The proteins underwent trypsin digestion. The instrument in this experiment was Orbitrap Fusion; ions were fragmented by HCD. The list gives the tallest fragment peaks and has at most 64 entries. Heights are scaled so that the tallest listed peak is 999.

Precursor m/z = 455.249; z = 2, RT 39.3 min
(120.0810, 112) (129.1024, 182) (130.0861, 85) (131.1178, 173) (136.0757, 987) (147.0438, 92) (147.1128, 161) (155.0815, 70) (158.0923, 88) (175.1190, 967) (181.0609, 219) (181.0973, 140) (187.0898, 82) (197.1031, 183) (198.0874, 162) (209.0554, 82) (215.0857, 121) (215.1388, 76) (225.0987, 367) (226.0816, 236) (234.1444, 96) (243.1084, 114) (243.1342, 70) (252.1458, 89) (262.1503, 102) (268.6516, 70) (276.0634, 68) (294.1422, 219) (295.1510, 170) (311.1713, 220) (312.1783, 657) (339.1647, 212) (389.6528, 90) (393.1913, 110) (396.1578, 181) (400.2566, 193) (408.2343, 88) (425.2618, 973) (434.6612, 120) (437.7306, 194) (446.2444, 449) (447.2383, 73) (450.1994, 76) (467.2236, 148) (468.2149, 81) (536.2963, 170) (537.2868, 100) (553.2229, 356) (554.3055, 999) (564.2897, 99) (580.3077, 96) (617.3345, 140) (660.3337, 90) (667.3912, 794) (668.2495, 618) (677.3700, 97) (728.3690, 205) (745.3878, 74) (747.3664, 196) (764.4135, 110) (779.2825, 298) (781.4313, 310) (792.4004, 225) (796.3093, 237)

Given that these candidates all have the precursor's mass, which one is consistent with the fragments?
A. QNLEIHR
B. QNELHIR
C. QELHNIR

Final answer: A, QNLEIHR.

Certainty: 99%
Ions assigned: y4 = 554.3055; y3 = 425.2618; y1 = 175.1190; y5 = 667.3912; y2 = 312.1783; prec-H2O 2+ = 446.2444; b2-H2O = 225.0987; y6 = 781.4313; b2-NH3 = 226.0816; b3-NH3 = 339.1647; y2-NH3 = 295.1510; y4-H2O = 536.2963; b4-H2O = 467.2236; b2 = 243.1084; b5-H2O = 580.3077; y1-NH3 = 158.0923; y3-NH3 = 408.2343; LE-CO internal = 215.1388; LE internal = 243.1342; y4-H2O 2+ = 268.6516
Probable co-eluting peptide: LQDC[Carbamidomethyl]MSR (2+, m/z 455.20): y2 = 262.1503; y3 = 393.1913; y4 = 553.2229; y5 = 668.2495; y6 = 796.3093